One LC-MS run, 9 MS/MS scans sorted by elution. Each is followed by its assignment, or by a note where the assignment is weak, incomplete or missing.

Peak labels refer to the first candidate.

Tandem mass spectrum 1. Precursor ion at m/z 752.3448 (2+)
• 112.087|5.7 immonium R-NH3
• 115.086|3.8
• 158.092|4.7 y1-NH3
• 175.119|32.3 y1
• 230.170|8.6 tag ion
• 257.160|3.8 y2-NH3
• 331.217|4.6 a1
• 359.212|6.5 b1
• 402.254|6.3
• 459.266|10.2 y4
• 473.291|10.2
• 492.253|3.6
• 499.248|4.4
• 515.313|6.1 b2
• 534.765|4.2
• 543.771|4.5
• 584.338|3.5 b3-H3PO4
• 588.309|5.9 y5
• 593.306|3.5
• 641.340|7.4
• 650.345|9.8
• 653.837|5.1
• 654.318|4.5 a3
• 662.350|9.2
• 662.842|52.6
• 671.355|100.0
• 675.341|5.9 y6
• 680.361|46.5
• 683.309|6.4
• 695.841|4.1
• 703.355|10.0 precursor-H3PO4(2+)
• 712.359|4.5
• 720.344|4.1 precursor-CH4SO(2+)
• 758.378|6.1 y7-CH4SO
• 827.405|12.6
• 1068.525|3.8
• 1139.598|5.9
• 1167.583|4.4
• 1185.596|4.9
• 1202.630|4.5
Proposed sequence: [TMT6plex]-ERS[Phospho]M[Oxidation]SENAVR (probable, 95%) / [TMT6plex]-ERSM[Oxidation]S[Phospho]ENAVR (outside chance, 5%)
The fragments leave the site open.
Modifications: a TMT 6/10/11-plex tag on the N-terminus, phosphorylation on S3 and oxidation on M4
Share of listed intensity explained: 28%
Cleavages seen: 6 of 9
Residues the ladder does not order: S3-M4, N7-V9

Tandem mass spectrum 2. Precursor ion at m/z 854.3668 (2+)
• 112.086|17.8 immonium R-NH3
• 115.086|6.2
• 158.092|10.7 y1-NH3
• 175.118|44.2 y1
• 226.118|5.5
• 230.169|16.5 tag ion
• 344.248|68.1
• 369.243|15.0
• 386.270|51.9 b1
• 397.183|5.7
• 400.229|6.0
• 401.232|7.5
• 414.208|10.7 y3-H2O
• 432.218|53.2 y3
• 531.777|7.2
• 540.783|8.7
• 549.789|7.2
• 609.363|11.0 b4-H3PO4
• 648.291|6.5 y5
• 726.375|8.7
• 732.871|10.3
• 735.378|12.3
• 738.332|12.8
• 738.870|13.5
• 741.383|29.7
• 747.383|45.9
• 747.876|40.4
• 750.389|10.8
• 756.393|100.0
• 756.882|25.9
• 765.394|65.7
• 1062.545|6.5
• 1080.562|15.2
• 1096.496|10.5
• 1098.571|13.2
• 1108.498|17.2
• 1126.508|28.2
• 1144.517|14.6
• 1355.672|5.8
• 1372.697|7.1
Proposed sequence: [TMT6plex]-RPGS[Phospho]VSS[Phospho]TDQER (outside chance, 35%) / [TMT6plex]-RPGSVS[Phospho]S[Phospho]TDQER (outside chance, 20%) / [TMT6plex]-RPGS[Phospho]VS[Phospho]STDQER (outside chance, 15%) / [TMT6plex]-RPGS[Phospho]VSST[Phospho]DQER (outside chance, 10%) / none of these (outside chance, 20%)
The fragments leave the site open.

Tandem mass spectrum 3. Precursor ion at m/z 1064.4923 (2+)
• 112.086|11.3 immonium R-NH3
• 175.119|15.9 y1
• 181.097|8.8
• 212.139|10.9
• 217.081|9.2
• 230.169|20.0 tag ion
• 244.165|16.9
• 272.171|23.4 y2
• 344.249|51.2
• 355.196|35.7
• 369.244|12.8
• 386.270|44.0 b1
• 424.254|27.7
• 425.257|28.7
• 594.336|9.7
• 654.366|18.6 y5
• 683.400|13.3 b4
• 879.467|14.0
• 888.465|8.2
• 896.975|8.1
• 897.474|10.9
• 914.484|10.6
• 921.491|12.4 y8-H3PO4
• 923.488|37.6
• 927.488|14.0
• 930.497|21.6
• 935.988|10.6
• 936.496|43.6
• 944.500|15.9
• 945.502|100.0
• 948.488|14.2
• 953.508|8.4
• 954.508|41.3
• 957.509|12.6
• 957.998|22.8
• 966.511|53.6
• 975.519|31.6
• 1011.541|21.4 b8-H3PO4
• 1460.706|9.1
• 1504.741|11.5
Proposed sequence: [TMT6plex]-RPAEATSS[Phospho]PTS[Phospho]PERPR (uncertain, 60%) / [TMT6plex]-RPAEATSS[Phospho]PT[Phospho]SPERPR (outside chance, 10%) / [TMT6plex]-RPAEAT[Phospho]SSPTS[Phospho]PERPR (outside chance, 5%) / [TMT6plex]-RPAEATS[Phospho]SPTS[Phospho]PERPR (outside chance, 5%) / none of these (outside chance, 20%)
The fragments leave the site open.

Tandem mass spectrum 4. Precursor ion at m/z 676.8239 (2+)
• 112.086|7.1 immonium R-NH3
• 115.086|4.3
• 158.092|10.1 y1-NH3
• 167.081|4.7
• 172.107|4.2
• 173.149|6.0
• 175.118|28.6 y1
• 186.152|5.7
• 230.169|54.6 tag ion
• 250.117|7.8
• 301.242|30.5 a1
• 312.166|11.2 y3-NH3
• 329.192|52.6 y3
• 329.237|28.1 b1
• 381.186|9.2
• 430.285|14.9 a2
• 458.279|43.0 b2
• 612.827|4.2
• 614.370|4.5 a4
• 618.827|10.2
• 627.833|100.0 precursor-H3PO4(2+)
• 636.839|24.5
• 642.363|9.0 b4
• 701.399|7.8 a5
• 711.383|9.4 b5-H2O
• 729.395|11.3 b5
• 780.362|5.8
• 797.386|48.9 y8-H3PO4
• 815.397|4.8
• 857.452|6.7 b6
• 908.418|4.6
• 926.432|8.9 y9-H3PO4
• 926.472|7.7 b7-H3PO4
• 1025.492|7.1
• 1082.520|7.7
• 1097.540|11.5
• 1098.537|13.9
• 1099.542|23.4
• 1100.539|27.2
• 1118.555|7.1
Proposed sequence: [TMT6plex]-VEPSSQS[Phospho]PGR (secure, 99%)
Modifications: a TMT 6/10/11-plex tag on the N-terminus and phosphorylation on S7
Share of listed intensity explained: 72%
Cleavages seen: 7 of 9
Residues the ladder does not order: P3-S4, P8-G9

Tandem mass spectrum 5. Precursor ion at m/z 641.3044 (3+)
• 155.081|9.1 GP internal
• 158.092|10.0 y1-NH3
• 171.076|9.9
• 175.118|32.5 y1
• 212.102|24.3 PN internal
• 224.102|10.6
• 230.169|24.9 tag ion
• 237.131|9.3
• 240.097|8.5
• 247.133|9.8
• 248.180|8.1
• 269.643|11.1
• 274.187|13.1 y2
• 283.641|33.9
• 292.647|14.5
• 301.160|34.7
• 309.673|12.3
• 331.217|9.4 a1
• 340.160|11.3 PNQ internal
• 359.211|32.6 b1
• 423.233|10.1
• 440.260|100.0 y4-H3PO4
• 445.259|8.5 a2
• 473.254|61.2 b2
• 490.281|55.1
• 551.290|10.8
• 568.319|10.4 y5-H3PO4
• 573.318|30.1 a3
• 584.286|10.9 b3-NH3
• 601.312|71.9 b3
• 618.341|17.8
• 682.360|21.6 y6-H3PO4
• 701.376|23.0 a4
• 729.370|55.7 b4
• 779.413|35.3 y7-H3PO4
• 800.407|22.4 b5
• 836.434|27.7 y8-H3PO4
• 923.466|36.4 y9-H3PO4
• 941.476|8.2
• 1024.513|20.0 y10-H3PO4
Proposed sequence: [TMT6plex]-ENQQATSGPNQPS[Phospho]VR (secure, 99%)
Modifications: a TMT 6/10/11-plex tag on the N-terminus and phosphorylation on S13
Share of listed intensity explained: 73%
Cleavages seen: 7 of 14
Residues the ladder does not order: T6-S13

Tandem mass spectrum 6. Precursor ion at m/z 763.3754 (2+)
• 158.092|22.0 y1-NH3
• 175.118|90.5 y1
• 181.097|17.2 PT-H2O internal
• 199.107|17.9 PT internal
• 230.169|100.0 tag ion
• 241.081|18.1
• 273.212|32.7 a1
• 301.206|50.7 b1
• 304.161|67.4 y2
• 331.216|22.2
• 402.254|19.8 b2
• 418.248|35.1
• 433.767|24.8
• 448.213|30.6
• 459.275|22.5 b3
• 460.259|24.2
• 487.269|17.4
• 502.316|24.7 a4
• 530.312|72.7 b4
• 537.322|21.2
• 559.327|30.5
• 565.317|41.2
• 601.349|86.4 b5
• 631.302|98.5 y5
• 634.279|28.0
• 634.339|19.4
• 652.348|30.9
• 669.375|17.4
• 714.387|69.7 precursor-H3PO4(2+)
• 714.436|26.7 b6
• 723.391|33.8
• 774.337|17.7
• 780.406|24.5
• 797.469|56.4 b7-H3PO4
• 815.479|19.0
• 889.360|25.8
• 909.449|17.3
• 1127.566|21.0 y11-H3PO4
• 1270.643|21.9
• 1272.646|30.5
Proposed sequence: [TMT6plex]-ATGAALT[Phospho]PTEER (secure, 98%)
Modifications: a TMT 6/10/11-plex tag on the N-terminus and phosphorylation on T7
Share of listed intensity explained: 62%
Cleavages seen: 9 of 11
Residues the ladder does not order: P8-E10

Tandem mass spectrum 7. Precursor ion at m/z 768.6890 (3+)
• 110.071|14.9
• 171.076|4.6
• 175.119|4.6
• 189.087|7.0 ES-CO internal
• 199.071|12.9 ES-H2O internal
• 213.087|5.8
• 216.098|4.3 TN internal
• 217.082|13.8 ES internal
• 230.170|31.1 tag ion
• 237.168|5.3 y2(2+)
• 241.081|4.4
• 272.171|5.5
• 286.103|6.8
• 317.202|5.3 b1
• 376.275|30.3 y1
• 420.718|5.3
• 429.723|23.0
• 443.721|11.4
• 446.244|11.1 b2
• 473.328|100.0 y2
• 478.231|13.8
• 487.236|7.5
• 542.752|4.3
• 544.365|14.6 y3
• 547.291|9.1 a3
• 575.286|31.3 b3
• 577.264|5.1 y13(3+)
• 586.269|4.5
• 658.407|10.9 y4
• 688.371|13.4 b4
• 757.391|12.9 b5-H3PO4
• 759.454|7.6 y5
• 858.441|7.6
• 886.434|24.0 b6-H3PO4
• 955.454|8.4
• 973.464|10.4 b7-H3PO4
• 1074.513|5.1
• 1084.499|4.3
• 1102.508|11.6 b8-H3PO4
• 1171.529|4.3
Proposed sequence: [TMT6plex]-SEEIS[Phospho]ESESEETNAPK[TMT6plex] (probable, 95%)
Modifications: a TMT 6/10/11-plex tag on the N-terminus, phosphorylation on S5 and a TMT 6/10/11-plex tag on K16
Share of listed intensity explained: 72%
Cleavages seen: 9 of 15
Residues the ladder does not order: S5-E11

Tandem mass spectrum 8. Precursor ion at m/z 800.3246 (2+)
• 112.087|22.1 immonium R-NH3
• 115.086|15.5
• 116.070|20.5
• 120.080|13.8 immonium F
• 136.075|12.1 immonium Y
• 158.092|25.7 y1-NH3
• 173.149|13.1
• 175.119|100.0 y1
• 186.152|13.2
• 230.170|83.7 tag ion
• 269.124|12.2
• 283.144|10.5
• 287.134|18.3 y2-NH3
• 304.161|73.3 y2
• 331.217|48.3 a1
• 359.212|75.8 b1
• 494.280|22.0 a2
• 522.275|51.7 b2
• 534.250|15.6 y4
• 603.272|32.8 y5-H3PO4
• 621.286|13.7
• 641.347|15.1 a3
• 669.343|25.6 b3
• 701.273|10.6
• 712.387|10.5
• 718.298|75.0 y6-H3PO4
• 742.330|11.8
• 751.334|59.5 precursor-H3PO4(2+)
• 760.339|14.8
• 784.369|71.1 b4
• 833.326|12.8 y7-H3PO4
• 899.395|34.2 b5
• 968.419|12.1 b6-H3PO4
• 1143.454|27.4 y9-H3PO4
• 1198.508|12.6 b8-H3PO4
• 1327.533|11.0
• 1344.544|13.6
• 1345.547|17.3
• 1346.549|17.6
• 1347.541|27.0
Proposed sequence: [TMT6plex]-EYFDDS[Phospho]TEER (secure, 98%)
Modifications: a TMT 6/10/11-plex tag on the N-terminus and phosphorylation on S6
Share of listed intensity explained: 80%
Cleavages seen: 8 of 9
Residues the ladder does not order: T7-E8

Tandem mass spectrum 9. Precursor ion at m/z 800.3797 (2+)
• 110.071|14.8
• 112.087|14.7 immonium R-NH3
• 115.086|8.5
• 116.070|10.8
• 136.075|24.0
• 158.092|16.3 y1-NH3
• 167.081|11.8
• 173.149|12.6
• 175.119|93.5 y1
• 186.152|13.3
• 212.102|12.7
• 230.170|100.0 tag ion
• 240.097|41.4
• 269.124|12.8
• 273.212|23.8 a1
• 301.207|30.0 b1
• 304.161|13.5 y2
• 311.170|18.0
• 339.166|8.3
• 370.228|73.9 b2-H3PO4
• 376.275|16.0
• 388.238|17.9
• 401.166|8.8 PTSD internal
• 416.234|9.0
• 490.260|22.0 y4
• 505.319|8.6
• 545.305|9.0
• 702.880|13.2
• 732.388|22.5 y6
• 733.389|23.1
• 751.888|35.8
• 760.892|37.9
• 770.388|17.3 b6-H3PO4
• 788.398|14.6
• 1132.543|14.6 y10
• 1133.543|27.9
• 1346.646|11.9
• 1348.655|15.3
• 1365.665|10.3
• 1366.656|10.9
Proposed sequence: [TMT6plex]-AS[Phospho]PTSDIESVER (probable, 90%)
Modifications: a TMT 6/10/11-plex tag on the N-terminus and phosphorylation on S2
Share of listed intensity explained: 50%
Cleavages seen: 6 of 11
Residues the ladder does not order: P3-D6, I7-E8, S9-V10

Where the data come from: In terms of species, the sample is from Homo sapiens. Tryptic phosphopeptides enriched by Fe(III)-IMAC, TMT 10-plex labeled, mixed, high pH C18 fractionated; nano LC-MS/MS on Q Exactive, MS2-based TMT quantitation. Experimental condition: material: biliary tract cancer cells; strain: KKU-100; time: 15 min; extract: Fe(III)-IMAC phosphopeptide enrichment. The enzyme used for digestion was trypsin. Measured on Q Exactive.